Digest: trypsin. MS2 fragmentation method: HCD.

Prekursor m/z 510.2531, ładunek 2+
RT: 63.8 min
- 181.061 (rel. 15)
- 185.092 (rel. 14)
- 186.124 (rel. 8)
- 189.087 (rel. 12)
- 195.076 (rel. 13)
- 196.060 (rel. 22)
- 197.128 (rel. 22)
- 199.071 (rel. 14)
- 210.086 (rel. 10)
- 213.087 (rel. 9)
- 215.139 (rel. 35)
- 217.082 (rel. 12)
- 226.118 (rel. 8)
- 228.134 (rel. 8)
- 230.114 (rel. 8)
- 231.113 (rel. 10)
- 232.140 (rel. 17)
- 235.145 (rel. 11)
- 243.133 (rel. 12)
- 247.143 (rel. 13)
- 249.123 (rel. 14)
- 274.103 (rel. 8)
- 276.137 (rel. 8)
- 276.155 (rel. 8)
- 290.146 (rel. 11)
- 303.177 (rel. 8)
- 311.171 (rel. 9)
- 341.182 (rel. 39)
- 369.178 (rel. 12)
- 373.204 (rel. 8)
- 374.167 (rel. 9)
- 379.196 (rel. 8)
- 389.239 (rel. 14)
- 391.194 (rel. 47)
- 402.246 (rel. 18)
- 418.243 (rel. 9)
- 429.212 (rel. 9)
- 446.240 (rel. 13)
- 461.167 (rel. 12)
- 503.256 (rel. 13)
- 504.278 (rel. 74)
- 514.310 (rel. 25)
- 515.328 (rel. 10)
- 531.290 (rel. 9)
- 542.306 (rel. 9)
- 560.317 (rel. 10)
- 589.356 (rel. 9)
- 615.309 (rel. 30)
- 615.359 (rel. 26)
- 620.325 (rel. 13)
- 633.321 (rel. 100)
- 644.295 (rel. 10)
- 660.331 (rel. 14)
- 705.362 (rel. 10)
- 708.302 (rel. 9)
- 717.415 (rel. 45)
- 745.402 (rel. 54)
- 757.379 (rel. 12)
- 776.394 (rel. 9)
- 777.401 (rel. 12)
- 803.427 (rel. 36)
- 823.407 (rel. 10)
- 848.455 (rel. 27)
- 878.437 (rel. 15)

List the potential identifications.
ESGLEITDR
Reliability: 99%

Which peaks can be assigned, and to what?
y2+ +DR (290.146); y3+ +T (391.194); y4+ +I (504.278); y5+ +E (633.321); y7+ +GL (803.427); b2+ +ES (217.082); b3+ +G (274.103); y3-NH3+ (374.167); y5-H2O+ (615.309); b2-H2O+ (199.071); b4-H2O+ (369.178); a2+ (189.087)